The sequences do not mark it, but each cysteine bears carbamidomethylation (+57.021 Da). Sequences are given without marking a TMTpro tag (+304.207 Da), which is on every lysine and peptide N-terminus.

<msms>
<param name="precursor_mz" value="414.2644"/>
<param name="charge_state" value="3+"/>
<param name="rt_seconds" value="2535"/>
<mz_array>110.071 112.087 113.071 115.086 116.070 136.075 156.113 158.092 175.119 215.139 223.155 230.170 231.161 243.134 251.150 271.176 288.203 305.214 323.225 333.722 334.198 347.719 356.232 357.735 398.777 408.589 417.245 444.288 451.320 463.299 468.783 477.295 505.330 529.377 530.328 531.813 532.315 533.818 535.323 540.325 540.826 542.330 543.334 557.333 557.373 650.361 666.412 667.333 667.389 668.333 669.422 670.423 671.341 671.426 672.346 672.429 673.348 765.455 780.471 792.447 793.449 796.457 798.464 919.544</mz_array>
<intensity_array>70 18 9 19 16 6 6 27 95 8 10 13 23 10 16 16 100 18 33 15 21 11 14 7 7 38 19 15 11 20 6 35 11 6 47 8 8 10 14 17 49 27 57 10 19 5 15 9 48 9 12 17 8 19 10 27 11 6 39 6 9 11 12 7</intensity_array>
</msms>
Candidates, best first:
1. RIHLELR (confidence 0.99)
Chemical formula: C49[13C]7H98N16[15N]2O13
Theoretical neutral mass: 1239.7736 Da
Mass error: -1.8 ppm
Intensity explained: 55%
Cleavages seen: 6 of 6
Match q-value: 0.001
Precursor neutral mass: 1239.771 Da
Order taken from the database: none
Identified fragments: immonium H at 110.071, immonium R-17 at 112.087, y1-17 at 158.092, y1 at 175.119, internal-LE-28 at 215.139, internal-IH-28 at 223.155, b1^2 at 231.161, internal-LE at 243.134, internal-IH at 251.150, y2-17 at 271.176, y2 at 288.203, tag ion at 305.214, y5^2 at 334.198, b3-17^2 at 347.719, b3^2 at 356.232, parent-17^3 at 408.589, y3 at 417.245, b5-17^2 at 468.783, b5^2 at 477.295, y4 at 530.328, b2-17 at 557.373, y5-17 at 650.361, y5 at 667.389, y6 at 780.471

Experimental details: Sampled organism(s): Homo sapiens. Digestion: trypsin. Run on Orbitrap Exploris 480, fragmented with HCD.